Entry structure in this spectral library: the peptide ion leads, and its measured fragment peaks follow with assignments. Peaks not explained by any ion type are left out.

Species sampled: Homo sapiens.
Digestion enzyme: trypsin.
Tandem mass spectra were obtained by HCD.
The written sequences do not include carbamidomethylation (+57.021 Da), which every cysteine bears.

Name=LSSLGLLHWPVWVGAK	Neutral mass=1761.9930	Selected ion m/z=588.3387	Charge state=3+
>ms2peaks
110.072 5243 H immonium
129.067 1307 GA internal
129.102 8012 y1-H2O
147.113 2042 y1
159.093 4845 W immonium
173.128 9999 a2
183.113 2772 b2-H2O
201.123 3304 b2
258.146 1666 y3-NH3
270.146 2131 b3-H2O
275.171 4196 y3
374.243 2673 y4
540.303 1538 y9^2
560.312 2251 y5
756.438 8049 y7
942.517 4415 y8
1079.563 1845 y9
ID confidence: confident, 99%